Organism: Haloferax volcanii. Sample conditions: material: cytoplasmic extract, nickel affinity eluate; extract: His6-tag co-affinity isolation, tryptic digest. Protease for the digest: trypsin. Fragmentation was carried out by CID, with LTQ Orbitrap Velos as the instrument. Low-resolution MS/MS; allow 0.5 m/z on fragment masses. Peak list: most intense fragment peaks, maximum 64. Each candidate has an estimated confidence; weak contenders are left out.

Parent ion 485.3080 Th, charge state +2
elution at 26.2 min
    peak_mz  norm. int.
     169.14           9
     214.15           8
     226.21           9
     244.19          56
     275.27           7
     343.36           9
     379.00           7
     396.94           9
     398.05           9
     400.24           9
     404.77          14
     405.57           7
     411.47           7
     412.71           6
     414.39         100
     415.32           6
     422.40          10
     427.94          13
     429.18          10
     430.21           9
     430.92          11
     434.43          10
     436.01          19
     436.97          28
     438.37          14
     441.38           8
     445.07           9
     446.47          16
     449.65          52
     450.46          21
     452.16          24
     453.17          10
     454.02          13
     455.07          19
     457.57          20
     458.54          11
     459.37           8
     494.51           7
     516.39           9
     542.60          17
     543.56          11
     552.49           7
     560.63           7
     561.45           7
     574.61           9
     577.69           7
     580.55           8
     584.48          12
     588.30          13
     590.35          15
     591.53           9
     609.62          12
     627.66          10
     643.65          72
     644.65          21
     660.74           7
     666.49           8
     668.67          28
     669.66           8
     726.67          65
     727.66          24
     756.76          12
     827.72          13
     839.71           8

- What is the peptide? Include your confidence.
  AAALTKAVPK
How sure: 0.99
Other contenders: n/a

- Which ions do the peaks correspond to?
  b3 at 214.15, y2 at 244.19, y3 at 343.36, y7 2+ at 379.00, y4 at 414.39, y4 13C at 415.32, y5 at 542.60, b7-H2O at 609.62, b7 at 627.66, y6 at 643.65, y6 13C at 644.65, b8 at 726.67, b8 13C at 727.66, y7 at 756.76, y8 at 827.72

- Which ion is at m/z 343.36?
  The m/z 343.36 peak is y3, meaning the last 3 residues (VPK), charge 1+.

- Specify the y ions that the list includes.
  y2, y3, y4, y5, y6, y7 and y8.

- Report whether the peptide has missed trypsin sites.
  missed=1; after K6.

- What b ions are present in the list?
  b3, b7 and b8.